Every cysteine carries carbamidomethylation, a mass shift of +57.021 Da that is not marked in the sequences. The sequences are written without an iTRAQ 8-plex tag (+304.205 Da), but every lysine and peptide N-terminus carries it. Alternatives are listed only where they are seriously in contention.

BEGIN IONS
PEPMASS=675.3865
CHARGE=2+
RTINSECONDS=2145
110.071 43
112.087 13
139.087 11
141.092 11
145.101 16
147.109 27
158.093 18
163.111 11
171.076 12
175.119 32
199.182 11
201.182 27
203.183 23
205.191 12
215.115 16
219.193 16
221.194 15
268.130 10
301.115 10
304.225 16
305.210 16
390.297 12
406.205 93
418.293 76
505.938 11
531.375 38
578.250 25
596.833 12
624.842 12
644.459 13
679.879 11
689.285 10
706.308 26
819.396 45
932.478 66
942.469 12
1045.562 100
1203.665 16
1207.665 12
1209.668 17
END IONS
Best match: LLIQGDSSGR
Conf.: 99%
Modified residues: only the fixed ones
Chemical formula: C50[13C]7H100N17[15N]O19
Share of listed intensity explained: 52%
Cleavages seen: 6 of 9
Precursor neutral mass: 1348.758 Da
Order taken from the database: G5-D6, S7-G9
Peak annotations: 175.119 = y1 +R; 406.205 = y4 +SSG; 578.250 = y6 +GD; 706.308 = y7 +Q; 819.396 = y8 +I; 932.478 = y9 +L; 418.293 = b1 +L; 531.375 = b2 +L; 644.459 = b3 +I; 158.093 = y1-NH3; 215.115 = y2-NH3; 689.285 = y7-NH3; 390.297 = a1; 301.115 = int QGD; 112.087 = imm. R-NH3; 305.210 = intact tag

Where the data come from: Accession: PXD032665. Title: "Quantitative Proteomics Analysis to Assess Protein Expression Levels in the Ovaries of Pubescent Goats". The sample was prepared from Capra hircus. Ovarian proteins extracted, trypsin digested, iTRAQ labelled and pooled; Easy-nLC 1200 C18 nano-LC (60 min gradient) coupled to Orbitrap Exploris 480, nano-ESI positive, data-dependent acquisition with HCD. Protease for the digest: trypsin.